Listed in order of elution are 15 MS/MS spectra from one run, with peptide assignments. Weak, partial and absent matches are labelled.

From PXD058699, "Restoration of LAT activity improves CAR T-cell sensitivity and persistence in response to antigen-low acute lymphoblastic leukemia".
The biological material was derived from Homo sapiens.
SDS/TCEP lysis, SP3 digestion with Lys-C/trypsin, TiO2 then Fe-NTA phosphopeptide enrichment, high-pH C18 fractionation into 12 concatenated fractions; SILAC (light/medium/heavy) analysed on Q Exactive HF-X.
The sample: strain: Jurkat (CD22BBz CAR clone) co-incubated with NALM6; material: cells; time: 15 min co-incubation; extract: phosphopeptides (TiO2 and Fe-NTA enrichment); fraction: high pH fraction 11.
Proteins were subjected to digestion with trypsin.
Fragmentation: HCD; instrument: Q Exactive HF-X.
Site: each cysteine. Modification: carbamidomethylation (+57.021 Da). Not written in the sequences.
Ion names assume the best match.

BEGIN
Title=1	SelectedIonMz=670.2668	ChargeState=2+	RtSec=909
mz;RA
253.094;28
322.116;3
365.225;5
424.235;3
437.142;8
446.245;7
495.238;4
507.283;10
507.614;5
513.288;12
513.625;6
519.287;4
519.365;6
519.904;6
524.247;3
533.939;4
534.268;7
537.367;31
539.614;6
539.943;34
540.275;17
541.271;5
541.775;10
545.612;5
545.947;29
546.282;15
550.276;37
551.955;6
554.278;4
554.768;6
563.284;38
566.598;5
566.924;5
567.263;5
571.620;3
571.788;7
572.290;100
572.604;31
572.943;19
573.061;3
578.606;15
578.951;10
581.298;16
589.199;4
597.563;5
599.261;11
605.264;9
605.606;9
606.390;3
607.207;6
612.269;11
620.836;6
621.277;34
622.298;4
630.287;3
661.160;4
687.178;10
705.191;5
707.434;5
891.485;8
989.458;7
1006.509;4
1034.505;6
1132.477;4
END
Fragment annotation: y4 (537.37); b2 (253.09); y5-98 (606.39); y6-98 (707.43); y8-98 (989.46); y8-98^2 (495.24); b3-98 (322.12); b4-98 (437.14); b6-98 (705.19); parent-98^2 (621.28)
Candidate sequences:
#1 HDS(ph)DTS(ph)PPR(+6)R(+6): 0.85
PTMs: phosphorylation on S3, phosphorylation on S6, a heavy SILAC label on R9 and a heavy SILAC label on R10
Elemental formula: C34[13C]12H76N18O24P2
Explained intensity: 17%
Protein: BUD13 homolog (BUD13, Q9BRD0)
Measured neutral mass: 1338.519 Da
Residues the ladder does not order: H1-D2, S3-S6, P7-R10

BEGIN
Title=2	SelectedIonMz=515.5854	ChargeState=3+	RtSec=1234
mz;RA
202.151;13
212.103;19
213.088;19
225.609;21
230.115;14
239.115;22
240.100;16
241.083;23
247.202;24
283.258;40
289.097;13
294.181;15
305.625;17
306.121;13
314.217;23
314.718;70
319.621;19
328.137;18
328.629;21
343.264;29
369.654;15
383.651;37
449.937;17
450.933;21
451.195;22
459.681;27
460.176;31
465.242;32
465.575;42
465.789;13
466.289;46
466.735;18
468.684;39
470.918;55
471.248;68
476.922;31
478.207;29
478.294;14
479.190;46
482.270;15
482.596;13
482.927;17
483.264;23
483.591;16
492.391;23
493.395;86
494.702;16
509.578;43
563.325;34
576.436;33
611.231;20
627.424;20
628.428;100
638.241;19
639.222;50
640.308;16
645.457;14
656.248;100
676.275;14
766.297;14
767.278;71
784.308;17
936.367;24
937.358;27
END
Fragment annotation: y2 (283.26); y4 (493.40); y4^2 (247.20); b5 (656.25); b5^2 (328.63); b6 (784.31); y5-98 (576.44); b2-18 (240.10); b2-17 (241.08); b4-18 (478.21); b4-17 (479.19); b5-18 (638.24); b5-17 (639.22); b5-18^2 (319.62); b6-18 (766.30); b6-17 (767.28); b6-18^2 (383.65); a2 (230.12); parent-98^3 (482.93); parent-18^3 (509.58); int PLK(+4) (343.26); parent-98^3 13C (483.26)
Candidate sequences:
#1 QETHCQST(ph)PLK(+4)K(+4): 0.50
#2 QETHCQS(ph)TPLK(+4)K(+4): 0.10
Same sequence; the site is what is uncertain.
Measured neutral mass: 1543.734 Da

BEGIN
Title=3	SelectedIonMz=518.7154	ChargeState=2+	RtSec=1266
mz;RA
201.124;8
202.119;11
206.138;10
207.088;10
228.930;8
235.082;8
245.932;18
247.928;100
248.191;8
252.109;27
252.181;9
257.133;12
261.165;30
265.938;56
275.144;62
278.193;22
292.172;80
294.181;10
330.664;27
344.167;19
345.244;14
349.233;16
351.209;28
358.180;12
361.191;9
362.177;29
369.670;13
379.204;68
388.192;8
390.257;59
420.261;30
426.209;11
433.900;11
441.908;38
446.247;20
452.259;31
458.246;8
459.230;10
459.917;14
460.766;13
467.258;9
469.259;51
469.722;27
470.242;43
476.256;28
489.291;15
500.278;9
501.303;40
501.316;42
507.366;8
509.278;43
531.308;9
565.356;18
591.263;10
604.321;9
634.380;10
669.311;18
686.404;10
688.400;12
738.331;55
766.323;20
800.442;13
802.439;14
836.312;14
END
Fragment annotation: y4 (452.26); y5 (509.28); y6 (669.31); y7 (836.31); b2 (201.12); y7-98 (738.33); y7-98^2 (369.67); y8-98^2 (426.21); parent-98^2 (469.72)
Candidate sequences:
#1 SIS(ph)CGPSSR(+6): 0.90
PTMs: phosphorylation on S3 and a heavy SILAC label on R9
Elemental formula: C30[13C]6H64N13O18PS
Explained intensity: 15%
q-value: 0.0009
Measured neutral mass: 1035.416 Da
Residues the ladder does not order: S1-I2, P6-R9

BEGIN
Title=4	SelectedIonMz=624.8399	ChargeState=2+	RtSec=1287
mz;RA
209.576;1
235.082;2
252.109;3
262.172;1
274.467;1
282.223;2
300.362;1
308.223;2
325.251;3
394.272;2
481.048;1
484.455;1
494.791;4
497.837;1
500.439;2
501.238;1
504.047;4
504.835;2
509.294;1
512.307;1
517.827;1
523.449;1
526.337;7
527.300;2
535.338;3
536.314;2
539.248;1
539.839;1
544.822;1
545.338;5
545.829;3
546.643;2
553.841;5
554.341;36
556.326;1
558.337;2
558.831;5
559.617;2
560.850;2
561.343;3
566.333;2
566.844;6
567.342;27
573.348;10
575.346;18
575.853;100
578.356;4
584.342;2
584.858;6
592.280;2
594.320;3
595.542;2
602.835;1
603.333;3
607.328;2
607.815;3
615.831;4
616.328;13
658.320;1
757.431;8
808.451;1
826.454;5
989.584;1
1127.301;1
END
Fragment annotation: y5 (573.35); y7 (757.43); b2 (325.25); y5-17 (556.33); y8-98 (826.45); y9-98^2 (494.79); b2-17 (308.22); b3-98 (394.27); b5-98 (578.36); b5-18 (658.32); parent-98^2 (575.85); parent-18^2 (615.83); parent-17^2 (616.33)
Candidate sequences:
#1 R(+6)R(+6)S(ph)PSPPPTR(+6): 0.75
Measured neutral mass: 1247.665 Da

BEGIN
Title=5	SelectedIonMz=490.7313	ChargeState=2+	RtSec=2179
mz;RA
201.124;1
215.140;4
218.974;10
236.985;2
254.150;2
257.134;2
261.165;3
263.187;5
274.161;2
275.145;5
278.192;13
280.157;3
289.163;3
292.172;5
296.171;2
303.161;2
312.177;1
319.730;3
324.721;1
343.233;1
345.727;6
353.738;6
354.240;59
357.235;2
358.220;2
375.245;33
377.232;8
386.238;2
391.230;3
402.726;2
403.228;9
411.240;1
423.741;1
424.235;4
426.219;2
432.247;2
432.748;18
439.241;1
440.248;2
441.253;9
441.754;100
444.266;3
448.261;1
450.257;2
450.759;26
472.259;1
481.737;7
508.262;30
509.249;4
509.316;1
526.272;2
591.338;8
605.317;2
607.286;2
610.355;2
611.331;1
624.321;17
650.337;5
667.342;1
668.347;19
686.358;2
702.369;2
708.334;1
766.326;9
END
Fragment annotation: y2 (278.19); y6 (766.33); b2 (215.14); y2-17 (261.17); y4-98 (448.26); y5-98 (611.33); y6-98 (668.35); b3-18 (254.15)
Candidate sequences:
#1 TIGYTS(ph)PR(+6): 0.60
#2 TIGYT(ph)SPR(+6): 0.05
Same sequence; the site is what is uncertain.
Measured neutral mass: 979.448 Da

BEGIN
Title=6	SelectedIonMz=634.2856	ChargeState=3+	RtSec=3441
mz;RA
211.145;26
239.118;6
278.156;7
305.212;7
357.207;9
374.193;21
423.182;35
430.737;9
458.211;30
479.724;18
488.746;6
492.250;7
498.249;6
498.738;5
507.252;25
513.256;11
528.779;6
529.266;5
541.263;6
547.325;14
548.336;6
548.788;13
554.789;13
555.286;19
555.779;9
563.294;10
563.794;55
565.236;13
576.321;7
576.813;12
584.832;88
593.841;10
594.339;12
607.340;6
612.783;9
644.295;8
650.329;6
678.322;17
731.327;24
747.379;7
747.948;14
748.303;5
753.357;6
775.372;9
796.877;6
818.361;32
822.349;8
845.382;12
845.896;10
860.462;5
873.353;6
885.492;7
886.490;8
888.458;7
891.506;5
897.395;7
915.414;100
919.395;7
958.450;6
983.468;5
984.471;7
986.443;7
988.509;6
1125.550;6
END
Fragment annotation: y4 (513.26); y5 (644.30); y6 (731.33); y7 (818.36); y8 (915.41); y8^2 (458.21); y10 (1125.55); b2 (211.15); b8 (873.35); b9 (986.44); y14-98^2 (753.36); b7-98 (678.32); b8-98 (775.37); b9-98 (888.46)
Candidate sequences:
#1 IPSSSHS(ph)PIPSSMSNMR(+6): 0.40
#2 IPSS(ph)SHSPIPSSMSNMR(+6): 0.25
#3 IPSSS(ph)HSPIPSSMSNMR(+6): 0.25
#4 IPS(ph)SSHSPIPSSMSNMR(+6): 0.05
Same sequence; the site is what is uncertain.
Protein: Centriolin (CNTRL, Q7Z7A1)
Measured neutral mass: 1899.835 Da

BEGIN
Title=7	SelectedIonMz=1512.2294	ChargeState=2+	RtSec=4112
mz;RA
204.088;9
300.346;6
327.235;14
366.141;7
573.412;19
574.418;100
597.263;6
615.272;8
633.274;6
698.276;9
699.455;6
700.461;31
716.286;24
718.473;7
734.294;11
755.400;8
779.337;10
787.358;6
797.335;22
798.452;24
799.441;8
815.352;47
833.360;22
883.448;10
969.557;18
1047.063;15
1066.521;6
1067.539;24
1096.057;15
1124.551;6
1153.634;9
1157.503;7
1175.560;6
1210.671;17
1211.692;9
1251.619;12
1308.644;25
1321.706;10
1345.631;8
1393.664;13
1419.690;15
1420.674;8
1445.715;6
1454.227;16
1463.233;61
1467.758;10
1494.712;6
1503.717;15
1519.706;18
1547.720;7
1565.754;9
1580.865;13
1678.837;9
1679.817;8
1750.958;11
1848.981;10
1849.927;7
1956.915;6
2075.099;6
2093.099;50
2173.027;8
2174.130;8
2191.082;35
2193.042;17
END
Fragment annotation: y5 (574.42); y10 (1067.54); y12 (1251.62); y13 (1308.64); y15 (1565.75); y16 (1678.84); y22 (2191.08); y22^2 (1096.06); b9 (734.29); b10 (833.36); b16 (1345.63); b22 (1956.92); y7-98 (700.46); y10-98 (969.56); y12-98 (1153.63); y13-98 (1210.67); y14-17 (1419.69); y15-98 (1467.76); y15-18 (1547.72); y16-98 (1580.87); y18-98 (1750.96); y22-98 (2093.10); y22-98^2 (1047.06); b9-18 (716.29); b10-18 (815.35); b14-18 (1157.50); parent-98^2 (1463.23); parent-17^2 (1503.72); int PPK(+4) (327.24)
Candidate sequences:
#1 AESSSGGGTVPSSAGILEQGPSPGDGS(ph)PPK(+4)PK(+4): 0.90
PTMs: phosphorylation on S27, a SILAC label on K30 and a SILAC label on K32
Elemental formula: C123H192[2H]8N35O51P
Explained intensity: 66%
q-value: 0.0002
Protein: Rho GTPase-activating protein 17 (ARHGAP17, Q68EM7)
Measured neutral mass: 3022.444 Da
Residues the ladder does not order: A1-T9, P11-I16, E18-Q19, P21-S22, P23-S27, P28-K32

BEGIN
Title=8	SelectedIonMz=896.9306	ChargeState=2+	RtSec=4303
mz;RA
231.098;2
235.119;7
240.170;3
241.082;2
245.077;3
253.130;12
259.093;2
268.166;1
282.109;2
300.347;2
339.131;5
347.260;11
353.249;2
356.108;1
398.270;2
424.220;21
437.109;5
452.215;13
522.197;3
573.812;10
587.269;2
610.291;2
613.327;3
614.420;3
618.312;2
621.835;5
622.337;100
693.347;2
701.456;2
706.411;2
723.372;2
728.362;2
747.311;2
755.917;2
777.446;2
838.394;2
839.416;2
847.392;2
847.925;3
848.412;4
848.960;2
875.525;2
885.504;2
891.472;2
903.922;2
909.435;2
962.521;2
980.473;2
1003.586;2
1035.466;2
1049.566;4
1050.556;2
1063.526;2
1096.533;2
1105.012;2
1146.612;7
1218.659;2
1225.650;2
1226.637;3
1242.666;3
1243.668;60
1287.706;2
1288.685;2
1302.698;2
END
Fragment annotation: y5 (706.41); y6 (777.45); y8 (962.52); y9 (1049.57); y10 (1146.61); y10^2 (573.81); y11 (1243.67); y11^2 (622.34); y14^2 (755.92); y15^2 (839.42); b4 (437.11); y11-18 (1225.65); y11-17 (1226.64); y11-18^2 (613.33); b3-98 (282.11); b4-98 (339.13); b5-98 (452.22); int PGI (268.17)
Candidate sequences:
#1 DS(ph)PGIPPSANAHQLFR(+6): 0.99
PTMs: phosphorylation on S2 and a heavy SILAC label on R16
Elemental formula: C69[13C]6H116N23O26P
Explained intensity: 61%
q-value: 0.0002
Protein: Ribosomal protein S6 kinase alpha-3 (RPS6KA3, P51812)
Measured neutral mass: 1791.847 Da
Residues the ladder does not order: P3-G4, A9-N10, H12-R16

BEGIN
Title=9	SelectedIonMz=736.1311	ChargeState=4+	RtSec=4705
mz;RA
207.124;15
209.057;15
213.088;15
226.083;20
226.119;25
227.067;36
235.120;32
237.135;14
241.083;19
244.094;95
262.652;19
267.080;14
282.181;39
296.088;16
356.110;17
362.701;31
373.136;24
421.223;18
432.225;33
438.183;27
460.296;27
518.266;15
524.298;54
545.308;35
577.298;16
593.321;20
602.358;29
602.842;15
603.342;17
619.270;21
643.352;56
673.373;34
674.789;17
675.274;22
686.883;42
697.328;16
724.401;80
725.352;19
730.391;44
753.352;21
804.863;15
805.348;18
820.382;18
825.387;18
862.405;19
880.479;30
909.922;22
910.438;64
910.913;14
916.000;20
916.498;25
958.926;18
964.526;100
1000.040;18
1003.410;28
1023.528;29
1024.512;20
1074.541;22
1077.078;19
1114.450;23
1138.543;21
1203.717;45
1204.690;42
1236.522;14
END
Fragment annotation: y6 (724.40); y6^2 (362.70); y11 (1203.72); y11^2 (602.36); y16^2 (880.48); y17^2 (916.00); y18^2 (964.53); y18^3 (643.35); y19^2 (1000.04); y21^2 (1077.08); y4-17^2 (237.14); b10-98 (916.50); b18-17^2 (909.92); int GPA (226.12)
Candidate sequences:
#1 SS(ph)PPVLQGPAPAGFSQHPGLLVPHTHAR(+6): 0.65
#2 S(ph)SPPVLQGPAPAGFSQHPGLLVPHTHAR(+6): 0.20
Same sequence; the site is what is uncertain.
Protein: Protein transport protein Sec16A (SEC16A, O15027)
Measured neutral mass: 2940.495 Da

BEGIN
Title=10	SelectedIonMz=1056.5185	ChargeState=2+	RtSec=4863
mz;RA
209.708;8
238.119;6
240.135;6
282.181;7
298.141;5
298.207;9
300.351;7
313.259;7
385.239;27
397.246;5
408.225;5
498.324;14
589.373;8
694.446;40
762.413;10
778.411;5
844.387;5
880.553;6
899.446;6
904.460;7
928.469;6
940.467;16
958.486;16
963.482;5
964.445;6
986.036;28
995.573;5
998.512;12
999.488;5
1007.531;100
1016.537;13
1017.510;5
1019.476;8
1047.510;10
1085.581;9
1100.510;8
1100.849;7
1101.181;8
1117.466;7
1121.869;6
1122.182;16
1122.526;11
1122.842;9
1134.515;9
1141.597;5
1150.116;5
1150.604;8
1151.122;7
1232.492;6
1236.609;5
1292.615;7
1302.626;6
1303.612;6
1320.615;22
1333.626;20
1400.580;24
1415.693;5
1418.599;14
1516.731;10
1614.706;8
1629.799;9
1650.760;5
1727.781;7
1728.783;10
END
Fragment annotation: y2 (298.21); y3 (385.24); y4 (498.32); y6 (694.45); y8 (880.55); y9 (995.57); b7 (778.41); b10 (1117.47); b11 (1232.49); b13 (1418.60); b15 (1614.71); b9-98 (904.46); b11-98 (1134.52); b13-98 (1320.62); b13-18 (1400.58); b15-98 (1516.73); parent-98^2 (1007.53); parent-18^2 (1047.51); int PVIS (397.25)
Candidate sequences:
#1 AQDTISR(+6)GS(ph)DDSVPVISFK(+4): 0.65
#2 AQDTIS(ph)R(+6)GSDDSVPVISFK(+4): 0.25
#3 AQDT(ph)ISR(+6)GSDDSVPVISFK(+4): 0.10
Same sequence; the site is what is uncertain.
Protein: Ribosomal protein S6 kinase delta-1 (RPS6KC1, Q96S38)
Measured neutral mass: 2111.022 Da

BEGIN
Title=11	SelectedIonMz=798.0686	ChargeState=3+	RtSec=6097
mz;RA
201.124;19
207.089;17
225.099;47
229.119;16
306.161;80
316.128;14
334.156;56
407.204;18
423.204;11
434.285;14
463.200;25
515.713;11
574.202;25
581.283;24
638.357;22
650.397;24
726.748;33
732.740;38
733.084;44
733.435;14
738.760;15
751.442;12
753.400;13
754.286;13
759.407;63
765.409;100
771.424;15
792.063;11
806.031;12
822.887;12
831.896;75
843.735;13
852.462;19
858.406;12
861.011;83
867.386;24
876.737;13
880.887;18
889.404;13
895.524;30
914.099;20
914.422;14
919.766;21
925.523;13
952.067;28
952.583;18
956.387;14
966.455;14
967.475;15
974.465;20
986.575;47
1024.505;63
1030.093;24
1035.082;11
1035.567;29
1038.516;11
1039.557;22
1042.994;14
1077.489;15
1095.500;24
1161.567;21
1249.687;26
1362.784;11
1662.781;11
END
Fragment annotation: y6 (638.36); y7 (751.44); y10 (1039.56); y12 (1249.69); y13 (1362.78); y16^2 (861.01); b2 (225.10); b8^2 (515.71); y7-18 (733.44); y17-98^2 (895.52); y18-98^2 (952.07); y19-98^2 (1035.57); b2-18 (207.09); b4-98 (407.20); b5-98 (574.20); parent-98^3 (765.41); parent-18^3 (792.06)
Candidate sequences:
#1 HSS(ph)IS(ph)PVR(+6)LPLNSSLGAELSR(+6): 0.90
PTMs: phosphorylation on S3, phosphorylation on S5, a heavy SILAC label on R8 and a heavy SILAC label on R21
Elemental formula: C83[13C]12H164N30O37P2
Explained intensity: 31%
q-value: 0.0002
Protein: Cyclin-dependent kinase 12 (CDK12, Q9NYV4)
Measured neutral mass: 2391.184 Da
Residues the ladder does not order: H1-S2, S3-S5, P6-R8, P10-L11, N12-S14, G16-R21

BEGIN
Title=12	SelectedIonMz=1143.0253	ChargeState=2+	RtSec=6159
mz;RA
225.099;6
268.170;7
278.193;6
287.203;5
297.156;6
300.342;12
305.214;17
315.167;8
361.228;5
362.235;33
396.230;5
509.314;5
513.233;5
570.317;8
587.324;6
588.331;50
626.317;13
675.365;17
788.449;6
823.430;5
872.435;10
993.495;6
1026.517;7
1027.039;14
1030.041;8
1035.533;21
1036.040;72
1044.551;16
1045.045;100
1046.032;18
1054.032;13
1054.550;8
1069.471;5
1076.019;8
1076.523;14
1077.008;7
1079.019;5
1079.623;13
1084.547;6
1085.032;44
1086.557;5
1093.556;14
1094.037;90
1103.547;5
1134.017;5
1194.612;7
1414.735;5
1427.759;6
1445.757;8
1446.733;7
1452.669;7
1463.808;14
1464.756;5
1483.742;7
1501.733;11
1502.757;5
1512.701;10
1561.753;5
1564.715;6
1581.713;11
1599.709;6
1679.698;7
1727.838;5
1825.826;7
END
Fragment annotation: y3 (305.21); y4 (362.24); y6 (588.33); y7 (675.37); y8 (788.45); y10 (1079.62); y14 (1561.75); b3 (315.17); y3-18 (287.20); y6-18 (570.32); y16-98^2 (872.44); y18-98^2 (993.50); y19-18^2 (1077.01); b3-18 (297.16); b5-98 (513.23); b6-98 (626.32); b13-98 (1512.70); b14-18 (1679.70); b16-98 (1825.83); parent-98^2 (1094.04); parent-18^2 (1134.02)
Candidate sequences:
#1 NSLES(ph)ISS(ph)IDR(+6)ELSPEGPGK(+4): 0.65
#2 NSLES(ph)IS(ph)SIDR(+6)ELSPEGPGK(+4): 0.30
Same sequence; the site is what is uncertain.
Protein: Protein scribble homolog (SCRIB, Q14160)
Measured neutral mass: 2284.036 Da

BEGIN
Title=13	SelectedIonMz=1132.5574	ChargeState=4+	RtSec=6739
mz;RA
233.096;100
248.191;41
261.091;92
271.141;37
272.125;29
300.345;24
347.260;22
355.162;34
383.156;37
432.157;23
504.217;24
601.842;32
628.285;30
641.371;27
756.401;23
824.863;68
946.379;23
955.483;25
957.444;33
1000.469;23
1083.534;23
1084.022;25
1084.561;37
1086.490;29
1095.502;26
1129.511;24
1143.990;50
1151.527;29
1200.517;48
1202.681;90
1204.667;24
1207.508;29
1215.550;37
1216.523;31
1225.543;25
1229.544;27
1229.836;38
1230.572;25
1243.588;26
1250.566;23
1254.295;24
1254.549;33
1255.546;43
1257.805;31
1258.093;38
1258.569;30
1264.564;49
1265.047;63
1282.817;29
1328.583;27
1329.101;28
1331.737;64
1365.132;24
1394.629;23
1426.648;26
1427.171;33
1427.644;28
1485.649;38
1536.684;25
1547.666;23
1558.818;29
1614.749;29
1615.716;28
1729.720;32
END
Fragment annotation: y2 (248.19); y3 (347.26); y11 (1202.68); y11^2 (601.84); y12 (1331.74); b8 (946.38); b14^2 (824.86); b17^2 (957.44); b19^2 (1086.49); b20^2 (1143.99); b21^2 (1200.52); b22^2 (1264.56); b23^2 (1328.58); b21-98^2 (1151.53); b22-18^2 (1255.55); b25-18^2 (1426.65); int PQE (355.16)
Candidate sequences:
#1 R(+6)TQS(ph)SGQDGR(+6)PQEEPPAEEDLQQITVQVEPACSVEIVVPK(+4): 0.35
#2 R(+6)TQSS(ph)GQDGR(+6)PQEEPPAEEDLQQITVQVEPACSVEIVVPK(+4): 0.35
#3 R(+6)T(ph)QSSGQDGR(+6)PQEEPPAEEDLQQITVQVEPACSVEIVVPK(+4): 0.15
Same sequence; the site is what is uncertain.
Protein: Phosphatidylinositol 4-phosphate 5-kinase type-1 gamma (PIP5K1C, O60331)
Measured neutral mass: 4526.200 Da

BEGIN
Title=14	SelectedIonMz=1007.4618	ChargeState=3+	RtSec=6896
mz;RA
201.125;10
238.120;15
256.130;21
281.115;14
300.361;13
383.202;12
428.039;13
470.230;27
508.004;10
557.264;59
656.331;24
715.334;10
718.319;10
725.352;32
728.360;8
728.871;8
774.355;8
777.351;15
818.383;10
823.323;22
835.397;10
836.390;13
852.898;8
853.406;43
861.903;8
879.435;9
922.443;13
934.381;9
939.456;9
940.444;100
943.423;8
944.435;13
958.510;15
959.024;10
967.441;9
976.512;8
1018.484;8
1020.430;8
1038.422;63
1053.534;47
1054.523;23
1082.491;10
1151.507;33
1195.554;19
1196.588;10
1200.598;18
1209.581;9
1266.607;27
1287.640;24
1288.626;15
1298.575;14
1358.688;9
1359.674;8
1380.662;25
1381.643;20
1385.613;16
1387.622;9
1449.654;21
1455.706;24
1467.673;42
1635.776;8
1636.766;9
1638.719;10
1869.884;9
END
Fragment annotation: y3 (383.20); y4 (470.23); y5 (557.26); y6 (656.33); y7 (823.32); y9 (1038.42); y10 (1151.51); y11 (1298.58); y12 (1385.61); y14^2 (777.35); b10 (967.44); b11 (1082.49); b12 (1195.55); b13 (1266.61); b14 (1380.66); b15 (1467.67); b17 (1635.78); b17^2 (818.38); b18^2 (861.90); b19 (1869.88); y7-98 (725.35); y8-98 (853.41); y9-98 (940.44); y10-98 (1053.53); y11-98 (1200.60); y12-98 (1287.64); y13-98 (1358.69); y14-98 (1455.71); y14-98^2 (728.36); b15-18 (1449.65); b16-17^2 (774.36); b18-18^2 (852.90); a10 (939.46); int LS (201.13); int SPA-18 (238.12); int SPA (256.13); b17 13C (1636.77)
Candidate sequences:
#1 GDSDTLGALHDLANSPASFLSQS(ph)VSSSDR(+6): 0.99
PTMs: phosphorylation on S23 and a heavy SILAC label on R29
Elemental formula: C115[13C]6H193N36O52P
Explained intensity: 74%
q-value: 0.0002
Protein: HAUS augmin-like complex subunit 6 (HAUS6, Q7Z4H7)
Measured neutral mass: 3019.364 Da
Residues the ladder does not order: G1-H10, P16-A17, S21-Q22, S27-R29

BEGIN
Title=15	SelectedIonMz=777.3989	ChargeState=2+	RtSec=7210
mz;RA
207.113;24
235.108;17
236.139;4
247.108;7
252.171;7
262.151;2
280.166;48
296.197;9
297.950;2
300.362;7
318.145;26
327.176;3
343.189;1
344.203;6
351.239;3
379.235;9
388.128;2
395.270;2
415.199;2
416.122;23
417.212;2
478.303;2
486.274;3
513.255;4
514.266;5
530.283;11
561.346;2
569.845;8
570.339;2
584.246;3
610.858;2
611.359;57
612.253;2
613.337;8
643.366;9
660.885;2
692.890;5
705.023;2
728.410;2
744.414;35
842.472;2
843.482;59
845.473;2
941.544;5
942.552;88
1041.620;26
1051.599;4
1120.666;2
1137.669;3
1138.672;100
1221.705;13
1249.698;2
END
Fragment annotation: y2 (344.20); y3 (530.28); y4 (643.37); y5 (744.41); y6 (843.48); y7 (942.55); y8 (1041.62); y9 (1138.67); y9^2 (569.85); b2 (235.11); b3 (416.12); y2-17 (327.18); y3-17 (513.26); y9-18 (1120.67); y10-98 (1221.71); y10-98^2 (611.36); y11-98^2 (692.89); b3-98 (318.15); b4-98 (415.20); b5-98 (514.27); b6-98 (613.34); a2 (207.11); a3 (388.13); parent-98^2 (728.41); int PVV (296.20)
Candidate sequences:
#1 AYT(ph)PVVVTLWYR(+6): 0.99
PTMs: phosphorylation on T3 and a heavy SILAC label on R12
Elemental formula: C66[13C]6H107N16O20P
Explained intensity: 81%
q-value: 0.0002
Protein: Cyclin-dependent kinase 11B (CDK11B, P21127)
Measured neutral mass: 1552.783 Da
Residues the ladder does not order: A1-Y2, Y11-R12